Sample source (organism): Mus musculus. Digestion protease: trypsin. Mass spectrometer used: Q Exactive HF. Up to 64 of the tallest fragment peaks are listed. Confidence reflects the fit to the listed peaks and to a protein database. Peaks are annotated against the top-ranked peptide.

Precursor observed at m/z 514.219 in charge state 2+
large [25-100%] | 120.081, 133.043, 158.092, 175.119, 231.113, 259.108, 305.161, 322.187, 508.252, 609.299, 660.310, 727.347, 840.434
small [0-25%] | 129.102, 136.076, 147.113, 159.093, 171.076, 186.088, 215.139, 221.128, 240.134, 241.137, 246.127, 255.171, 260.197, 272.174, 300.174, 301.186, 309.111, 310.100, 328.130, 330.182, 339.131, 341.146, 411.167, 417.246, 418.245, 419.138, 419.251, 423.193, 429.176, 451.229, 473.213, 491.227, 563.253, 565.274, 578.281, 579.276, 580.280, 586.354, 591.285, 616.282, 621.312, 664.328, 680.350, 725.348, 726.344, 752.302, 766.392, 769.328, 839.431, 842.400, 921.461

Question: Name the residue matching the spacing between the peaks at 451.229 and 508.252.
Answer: The interval measures 57.023 and matches glycine (G), residue mass 57.021.

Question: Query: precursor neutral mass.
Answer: M = (m/z − 1.00728) × 2 = 1026.423 Da.

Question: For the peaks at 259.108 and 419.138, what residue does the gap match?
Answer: Observed 160.030, residue mass 160.031, matched to cysteine (C) with carbamidomethylation.

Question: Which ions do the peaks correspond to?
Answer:
mz,ion
175.12,y1 +R
322.19,y2 +F
451.23,y3 +E
508.25,y4 +G
609.30,y5 +T
769.33,y6 +C[+57.0215]
259.11,b2 +[-17.0265]-QF
419.14,b3 +C[+57.0215]
158.09,y1-17
305.16,y2-17
491.23,y4-17
591.29,y5-18
752.30,y6-17
231.11,a2
120.08,immonium F
133.04,immonium C(cam)

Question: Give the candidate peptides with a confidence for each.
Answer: [-17.0265]-QFC[+57.0215]TGEFR
Match confidence: 99%

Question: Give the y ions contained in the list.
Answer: y1, y2, y3, y4, y5 and y6.

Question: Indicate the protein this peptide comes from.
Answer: Peptidyl-prolyl cis-trans isomerase H (Ppih, Q9D868), residues 45 to 52 (shared; other genes: 3).

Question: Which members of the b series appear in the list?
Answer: b2 and b3.

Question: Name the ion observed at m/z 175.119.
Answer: It is y1 at m/z 175.119: the last residue (R), charge 1+.